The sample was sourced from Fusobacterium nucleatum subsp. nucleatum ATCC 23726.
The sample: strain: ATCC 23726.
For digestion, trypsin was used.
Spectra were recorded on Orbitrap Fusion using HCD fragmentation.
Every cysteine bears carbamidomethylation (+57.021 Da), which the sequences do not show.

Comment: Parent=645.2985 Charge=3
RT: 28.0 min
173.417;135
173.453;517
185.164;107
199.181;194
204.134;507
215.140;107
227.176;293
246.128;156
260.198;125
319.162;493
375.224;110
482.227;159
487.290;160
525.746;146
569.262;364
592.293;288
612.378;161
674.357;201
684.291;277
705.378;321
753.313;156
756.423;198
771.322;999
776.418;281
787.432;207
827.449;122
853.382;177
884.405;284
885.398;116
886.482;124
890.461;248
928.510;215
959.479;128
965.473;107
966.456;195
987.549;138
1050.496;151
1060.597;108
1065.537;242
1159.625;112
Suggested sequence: KVGFCIANCLSDSYN(+0.98)GK
How sure: 0.99
Precursor error: +1.4 ppm; Intensity explained: 52%; Protein match: Oxidoreductase, 2-nitropropane dioxygenase family protein (HMPREF0397_0307, D5RAS2); Protein positions: 314-330; Taxon: Fusobacterium nucleatum; Measured neutral mass: 1932.874 Da; Order taken from the database: K1-C5, G16-K17
Peaks accounted for: y7 = 771.322; y2 = 204.134; y3 = 319.162; y5 = 569.262; b6 = 705.378; b5 = 592.293; y8 = 884.405; b7 = 776.418; y6 = 684.291; b8 = 890.461; y4 = 482.227; y7-H2O = 753.313; b9 = 1050.496; b9^2 = 525.746; b16-H2O^2 = 885.398